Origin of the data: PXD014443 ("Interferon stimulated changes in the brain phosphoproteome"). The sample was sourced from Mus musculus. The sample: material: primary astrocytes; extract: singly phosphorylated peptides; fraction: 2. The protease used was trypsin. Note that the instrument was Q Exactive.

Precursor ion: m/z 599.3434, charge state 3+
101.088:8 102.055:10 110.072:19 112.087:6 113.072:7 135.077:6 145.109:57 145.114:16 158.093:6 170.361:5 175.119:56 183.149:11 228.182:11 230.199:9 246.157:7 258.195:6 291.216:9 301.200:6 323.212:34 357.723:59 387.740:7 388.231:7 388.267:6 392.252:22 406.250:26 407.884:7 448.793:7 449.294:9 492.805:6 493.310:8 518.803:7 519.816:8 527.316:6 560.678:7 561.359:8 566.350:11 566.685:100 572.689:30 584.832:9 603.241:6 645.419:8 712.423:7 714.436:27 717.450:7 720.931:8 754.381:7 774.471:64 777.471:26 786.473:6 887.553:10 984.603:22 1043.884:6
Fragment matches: 175.119 is y1; 561.359 is y3; 717.450 is y5; 774.471 is y6; 387.740 is y6++; 887.553 is y7; 984.603 is y8; 492.805 is y8++; 258.195 is b1; 645.419 is b3; 323.212 is b3++; 158.093 is y1-NH3; 527.316 is y9-H3PO4++; 584.832 is y10-H3PO4++; 720.931 is y11-H3PO4++; 714.436 is b4-H3PO4; 357.723 is b4-H3PO4++; 406.250 is b5-H3PO4++; 519.816 is b8-H3PO4++; 230.199 is a1; 566.685 is p-H3PO4+++; 388.231 is K[iTRAQ4plex]D internal; 112.087 is imm(R-NH3); 145.109 is cleaved tag
Top candidate: [iTRAQ4plex]-IK[iTRAQ4plex]DS[Phospho]PLGGVNK[iTRAQ4plex]R
Reliability: 0.99
Modifications: an iTRAQ 4-plex tag on the N-terminus, an iTRAQ 4-plex tag on K2, phosphorylation on S4 and an iTRAQ 4-plex tag on K11 | Chemical formula: C67[13C]9H135N21[15N]3O23P | Calculated monoisotopic mass: 1795.0083 Da | Share of listed intensity explained: 66% | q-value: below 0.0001 | Protein: Speckle targeted PIP5K1A-regulated poly(A) polymerase (Tut1, Q8R3F9) | Protein's organism: Mus musculus